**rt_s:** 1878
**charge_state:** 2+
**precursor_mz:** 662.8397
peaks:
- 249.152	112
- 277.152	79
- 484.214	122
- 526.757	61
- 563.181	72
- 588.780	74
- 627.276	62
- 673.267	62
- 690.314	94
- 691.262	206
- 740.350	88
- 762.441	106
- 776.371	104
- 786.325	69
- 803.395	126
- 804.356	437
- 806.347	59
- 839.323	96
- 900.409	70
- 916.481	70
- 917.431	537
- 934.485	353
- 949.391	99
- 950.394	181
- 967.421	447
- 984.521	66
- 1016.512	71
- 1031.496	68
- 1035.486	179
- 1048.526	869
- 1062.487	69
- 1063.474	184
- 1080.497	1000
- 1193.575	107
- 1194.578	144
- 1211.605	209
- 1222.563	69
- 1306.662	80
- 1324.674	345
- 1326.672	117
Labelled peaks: 249.152 -> a2, 277.152 -> b2, 484.214 -> b8^2, 588.780 -> b10-NH3^2, 762.441 -> y6, 839.323 -> b7, 916.481 -> y8-H2O, 934.485 -> y8, 949.391 -> b8-H2O, 950.394 -> b8-NH3, 967.421 -> b8, 984.521 -> y9-CH4SO, 1016.512 -> b9-CH4SO, 1031.496 -> y9-NH3, 1048.526 -> y9, 1062.487 -> b9-H2O, 1063.474 -> b9-NH3, 1080.497 -> b9, 1193.575 -> b10, 1194.578 -> y10-NH3, 1211.605 -> y10, 1324.674 -> p
Possible peptides:
1) IYNGDM(+15.99)EKILL, 0.99
PTMs: oxidation on M6; Formula: C59H97N13O19S; Theoretical neutral mass: 1323.6744 Da; Mass error: -7.2 ppm; Bond coverage: 8 of 10; Species: Homo sapiens; Neutral mass: 1323.665 Da; Residues the ladder does not order: G4-D5, M6-E7

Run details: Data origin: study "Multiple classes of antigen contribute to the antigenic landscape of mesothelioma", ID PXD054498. The sample was obtained from Homo sapiens. Experimental condition: material: pleural effusion cells; clinical group: epithelioid malignant pleural mesothelioma; extract: HLA class I peptides (W6/32 immunoprecipitation). These are peptides measured without any protease digest. The instrument used was Bruker Daltonics timsTOF series.